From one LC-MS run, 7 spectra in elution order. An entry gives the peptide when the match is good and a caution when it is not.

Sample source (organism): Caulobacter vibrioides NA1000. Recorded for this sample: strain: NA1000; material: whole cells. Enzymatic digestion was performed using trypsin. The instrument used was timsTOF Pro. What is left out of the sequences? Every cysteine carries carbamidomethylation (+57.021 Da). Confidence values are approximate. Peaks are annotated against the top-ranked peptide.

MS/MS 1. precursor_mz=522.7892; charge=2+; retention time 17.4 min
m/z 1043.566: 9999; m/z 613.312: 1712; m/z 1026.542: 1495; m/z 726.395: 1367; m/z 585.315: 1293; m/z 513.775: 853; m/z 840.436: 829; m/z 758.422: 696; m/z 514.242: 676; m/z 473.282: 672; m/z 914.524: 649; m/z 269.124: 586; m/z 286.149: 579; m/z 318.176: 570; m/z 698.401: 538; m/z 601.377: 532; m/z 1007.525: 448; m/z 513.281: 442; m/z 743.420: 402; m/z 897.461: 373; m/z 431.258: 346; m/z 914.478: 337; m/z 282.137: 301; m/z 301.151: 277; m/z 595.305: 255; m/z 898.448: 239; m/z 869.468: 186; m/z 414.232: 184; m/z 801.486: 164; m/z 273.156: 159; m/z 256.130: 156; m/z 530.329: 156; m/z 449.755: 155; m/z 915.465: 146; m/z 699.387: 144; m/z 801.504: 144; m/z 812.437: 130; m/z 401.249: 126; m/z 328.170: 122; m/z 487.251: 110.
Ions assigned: -
Leading candidate: no peptide assigned
Some peaks fit a peptide that may have been co-isolated: ERPMVINGK, 2+, precursor 522.29. Ions: 286.149 b2+; 318.176 y3+; 431.258 y4+; 514.242 b4+; 530.329 y5+; 613.312 b5+; 726.395 b6+; 758.422 y7+; 840.436 b7+; 897.461 b8+; 914.524 y8+

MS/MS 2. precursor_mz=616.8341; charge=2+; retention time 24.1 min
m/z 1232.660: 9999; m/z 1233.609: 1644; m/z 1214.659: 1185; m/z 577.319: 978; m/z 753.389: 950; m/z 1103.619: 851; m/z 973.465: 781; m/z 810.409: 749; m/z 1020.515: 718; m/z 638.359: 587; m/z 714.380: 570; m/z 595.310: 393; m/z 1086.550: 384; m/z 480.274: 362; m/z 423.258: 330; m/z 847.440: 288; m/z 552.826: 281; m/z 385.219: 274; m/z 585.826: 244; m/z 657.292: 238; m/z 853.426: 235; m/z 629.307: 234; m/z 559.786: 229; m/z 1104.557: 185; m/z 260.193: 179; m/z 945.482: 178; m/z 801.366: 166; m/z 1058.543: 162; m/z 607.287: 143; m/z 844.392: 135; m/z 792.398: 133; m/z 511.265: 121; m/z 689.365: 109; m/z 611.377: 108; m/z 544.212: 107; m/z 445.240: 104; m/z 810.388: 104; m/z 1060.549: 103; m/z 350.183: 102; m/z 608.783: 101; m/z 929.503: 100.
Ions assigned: -
Leading candidate: no reliable match

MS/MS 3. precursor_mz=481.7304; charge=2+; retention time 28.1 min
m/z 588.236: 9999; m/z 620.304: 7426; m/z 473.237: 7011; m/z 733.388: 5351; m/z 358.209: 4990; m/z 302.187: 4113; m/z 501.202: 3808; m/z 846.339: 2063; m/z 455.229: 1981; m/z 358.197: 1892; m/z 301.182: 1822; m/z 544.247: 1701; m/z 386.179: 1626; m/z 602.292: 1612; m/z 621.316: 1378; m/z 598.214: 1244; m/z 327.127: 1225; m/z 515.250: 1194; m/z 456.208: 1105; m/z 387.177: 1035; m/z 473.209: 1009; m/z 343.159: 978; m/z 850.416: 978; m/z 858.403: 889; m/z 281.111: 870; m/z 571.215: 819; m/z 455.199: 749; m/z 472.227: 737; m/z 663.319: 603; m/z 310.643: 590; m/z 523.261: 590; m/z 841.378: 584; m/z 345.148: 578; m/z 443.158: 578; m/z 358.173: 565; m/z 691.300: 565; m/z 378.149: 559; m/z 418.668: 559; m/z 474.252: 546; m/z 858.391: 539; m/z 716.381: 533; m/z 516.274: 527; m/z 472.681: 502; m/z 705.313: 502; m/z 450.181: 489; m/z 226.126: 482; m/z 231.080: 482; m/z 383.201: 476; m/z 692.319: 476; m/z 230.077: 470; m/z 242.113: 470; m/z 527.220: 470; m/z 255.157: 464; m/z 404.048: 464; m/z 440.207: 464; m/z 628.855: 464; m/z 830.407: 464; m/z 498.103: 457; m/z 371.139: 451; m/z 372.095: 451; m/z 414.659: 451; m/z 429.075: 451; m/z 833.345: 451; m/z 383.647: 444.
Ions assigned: -
Leading candidate: not identified

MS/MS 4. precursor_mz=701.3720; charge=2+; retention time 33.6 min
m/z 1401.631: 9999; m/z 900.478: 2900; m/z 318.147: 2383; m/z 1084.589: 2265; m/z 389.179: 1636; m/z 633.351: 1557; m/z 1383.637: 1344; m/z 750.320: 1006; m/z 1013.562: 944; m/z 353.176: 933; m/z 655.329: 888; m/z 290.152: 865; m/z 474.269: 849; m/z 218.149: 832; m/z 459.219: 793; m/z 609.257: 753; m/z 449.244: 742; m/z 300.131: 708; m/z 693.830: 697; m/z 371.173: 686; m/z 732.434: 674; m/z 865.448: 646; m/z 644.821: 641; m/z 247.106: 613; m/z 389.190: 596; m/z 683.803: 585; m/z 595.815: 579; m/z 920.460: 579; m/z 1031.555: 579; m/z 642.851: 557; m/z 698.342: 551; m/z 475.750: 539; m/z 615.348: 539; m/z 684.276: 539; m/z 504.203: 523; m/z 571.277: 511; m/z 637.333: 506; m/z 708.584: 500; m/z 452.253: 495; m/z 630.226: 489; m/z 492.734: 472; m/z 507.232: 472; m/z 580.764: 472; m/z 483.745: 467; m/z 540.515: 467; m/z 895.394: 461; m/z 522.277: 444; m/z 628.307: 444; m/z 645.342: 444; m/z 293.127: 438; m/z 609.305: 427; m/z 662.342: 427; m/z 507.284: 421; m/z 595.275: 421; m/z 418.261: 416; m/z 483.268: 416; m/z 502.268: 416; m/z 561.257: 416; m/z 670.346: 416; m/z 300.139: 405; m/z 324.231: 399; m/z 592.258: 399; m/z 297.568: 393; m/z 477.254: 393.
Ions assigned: -
Leading candidate: unknown

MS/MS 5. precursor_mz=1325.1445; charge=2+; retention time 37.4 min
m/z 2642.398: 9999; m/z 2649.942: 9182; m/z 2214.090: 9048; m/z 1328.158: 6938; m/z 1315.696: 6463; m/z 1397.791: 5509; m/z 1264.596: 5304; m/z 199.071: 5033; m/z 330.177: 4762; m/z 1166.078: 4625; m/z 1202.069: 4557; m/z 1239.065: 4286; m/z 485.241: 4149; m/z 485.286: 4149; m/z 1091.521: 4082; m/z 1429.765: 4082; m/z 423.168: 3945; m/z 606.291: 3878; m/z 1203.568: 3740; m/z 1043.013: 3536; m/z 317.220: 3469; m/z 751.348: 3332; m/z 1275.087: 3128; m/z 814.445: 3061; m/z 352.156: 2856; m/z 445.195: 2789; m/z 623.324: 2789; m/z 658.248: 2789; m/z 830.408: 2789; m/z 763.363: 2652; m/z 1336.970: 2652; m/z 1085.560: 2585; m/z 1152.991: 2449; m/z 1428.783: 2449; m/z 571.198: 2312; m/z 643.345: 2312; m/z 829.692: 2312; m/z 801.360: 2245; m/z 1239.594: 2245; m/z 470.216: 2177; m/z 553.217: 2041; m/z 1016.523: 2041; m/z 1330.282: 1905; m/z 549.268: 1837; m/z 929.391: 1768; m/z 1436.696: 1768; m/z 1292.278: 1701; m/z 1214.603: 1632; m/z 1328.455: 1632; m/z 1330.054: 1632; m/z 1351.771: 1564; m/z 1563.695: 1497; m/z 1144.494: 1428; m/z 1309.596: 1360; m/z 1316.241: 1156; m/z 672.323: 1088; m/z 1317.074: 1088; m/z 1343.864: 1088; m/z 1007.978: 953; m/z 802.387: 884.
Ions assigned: -
Leading candidate: unknown
Some peaks fit a peptide that may have been co-isolated: TAFDLSQGGESELVEAGKGEYYAVK, 2+, precursor 1324.64. Ions: 317.220 y3+; 643.345 y5+; 763.363 b7+; 1085.560 y10+; 1214.603 y11+; 2214.090 y21+

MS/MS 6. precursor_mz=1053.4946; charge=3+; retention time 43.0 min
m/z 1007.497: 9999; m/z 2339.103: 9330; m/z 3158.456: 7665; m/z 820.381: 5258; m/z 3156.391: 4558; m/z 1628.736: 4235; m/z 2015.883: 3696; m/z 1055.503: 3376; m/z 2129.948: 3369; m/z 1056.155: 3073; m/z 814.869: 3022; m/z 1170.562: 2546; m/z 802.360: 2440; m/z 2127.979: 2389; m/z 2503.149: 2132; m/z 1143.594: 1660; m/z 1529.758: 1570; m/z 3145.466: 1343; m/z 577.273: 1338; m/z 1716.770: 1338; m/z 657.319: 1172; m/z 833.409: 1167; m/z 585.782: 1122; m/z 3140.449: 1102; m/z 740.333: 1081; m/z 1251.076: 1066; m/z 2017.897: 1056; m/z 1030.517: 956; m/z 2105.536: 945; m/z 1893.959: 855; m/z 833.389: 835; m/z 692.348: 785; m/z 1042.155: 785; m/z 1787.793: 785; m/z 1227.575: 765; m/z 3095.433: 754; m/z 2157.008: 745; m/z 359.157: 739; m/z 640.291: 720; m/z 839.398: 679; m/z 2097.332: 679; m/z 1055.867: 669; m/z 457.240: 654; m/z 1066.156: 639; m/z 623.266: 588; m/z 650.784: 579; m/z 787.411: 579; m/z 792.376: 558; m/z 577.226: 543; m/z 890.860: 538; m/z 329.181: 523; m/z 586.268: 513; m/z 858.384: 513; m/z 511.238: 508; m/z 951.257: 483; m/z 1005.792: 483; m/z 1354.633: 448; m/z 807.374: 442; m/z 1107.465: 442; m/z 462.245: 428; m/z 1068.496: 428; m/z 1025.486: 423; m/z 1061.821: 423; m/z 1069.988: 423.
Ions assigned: -
Leading candidate: unknown
Some peaks fit a peptide that may have been co-isolated: NLTQEAYPILGGNASPSNSGYPAVYDVM(ox)GR, 3+, precursor 1053.17. Ions: 329.181 b3+; 457.240 b4+; 657.319 b6+; 820.381 b7+; 1030.517 b9+; 1529.758 b15+; 1628.736 y15+; 2127.979 y21+

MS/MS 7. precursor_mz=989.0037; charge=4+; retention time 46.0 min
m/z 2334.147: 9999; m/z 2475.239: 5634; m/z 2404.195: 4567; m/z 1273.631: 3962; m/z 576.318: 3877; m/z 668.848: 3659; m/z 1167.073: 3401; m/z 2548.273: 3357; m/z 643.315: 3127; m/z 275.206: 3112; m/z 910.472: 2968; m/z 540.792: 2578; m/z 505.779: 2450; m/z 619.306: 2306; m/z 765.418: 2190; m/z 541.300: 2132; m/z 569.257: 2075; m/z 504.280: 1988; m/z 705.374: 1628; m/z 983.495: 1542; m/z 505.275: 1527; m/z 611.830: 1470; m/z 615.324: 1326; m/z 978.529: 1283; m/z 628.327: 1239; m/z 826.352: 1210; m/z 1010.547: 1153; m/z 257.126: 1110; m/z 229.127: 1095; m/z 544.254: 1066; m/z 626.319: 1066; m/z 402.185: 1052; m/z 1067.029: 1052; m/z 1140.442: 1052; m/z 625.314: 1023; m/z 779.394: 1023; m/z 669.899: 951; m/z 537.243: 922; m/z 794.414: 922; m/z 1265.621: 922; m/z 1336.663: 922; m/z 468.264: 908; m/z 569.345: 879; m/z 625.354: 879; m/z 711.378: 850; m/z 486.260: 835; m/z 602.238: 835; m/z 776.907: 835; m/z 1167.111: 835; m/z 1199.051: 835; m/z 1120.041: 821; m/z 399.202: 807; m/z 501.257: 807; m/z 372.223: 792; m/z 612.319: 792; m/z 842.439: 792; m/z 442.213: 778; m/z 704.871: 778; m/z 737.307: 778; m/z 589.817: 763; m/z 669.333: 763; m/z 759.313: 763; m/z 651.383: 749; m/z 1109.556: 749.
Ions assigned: -
Leading candidate: no reliable match